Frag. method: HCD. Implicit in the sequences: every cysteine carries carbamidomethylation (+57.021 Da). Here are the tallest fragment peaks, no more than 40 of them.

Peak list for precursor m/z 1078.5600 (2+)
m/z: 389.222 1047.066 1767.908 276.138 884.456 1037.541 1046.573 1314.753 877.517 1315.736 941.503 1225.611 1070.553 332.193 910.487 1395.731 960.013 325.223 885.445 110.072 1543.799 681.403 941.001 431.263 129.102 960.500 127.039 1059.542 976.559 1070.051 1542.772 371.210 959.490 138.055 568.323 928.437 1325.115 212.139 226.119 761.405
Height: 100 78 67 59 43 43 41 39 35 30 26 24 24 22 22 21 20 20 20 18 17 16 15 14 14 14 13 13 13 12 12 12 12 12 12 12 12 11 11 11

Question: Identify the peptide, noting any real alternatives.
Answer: M(ox)KLPQFGISTPGSDLHVNAK, almost certain

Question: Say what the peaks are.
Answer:
y3: 332.193
y4: 431.263
y5: 568.323
y6: 681.403
y10: 1037.541
y12: 1225.611
y14: 1395.731
y15: 1542.772
y17: 1767.908
y17(2+): 884.456
y18(2+): 941.001
b2: 276.138
b3: 389.222
b6: 761.405
y1-H2O: 129.102
b2-CH4SO: 212.139
b3-CH4SO: 325.223
b3-H2O: 371.210
precursor-NH3(2+): 1070.051
int(PQ): 226.119
immonium H: 110.072
y18(2+)+i: 941.503
precursor-NH3(2+)+i: 1070.553

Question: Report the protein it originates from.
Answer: Neuroblast differentiation-associated protein AHNAK (AHNAK, Q09666), residues 5406 to 5425.

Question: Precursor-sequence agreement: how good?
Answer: That is an error of -1.9 ppm, since the calculated m/z is 1078.5621.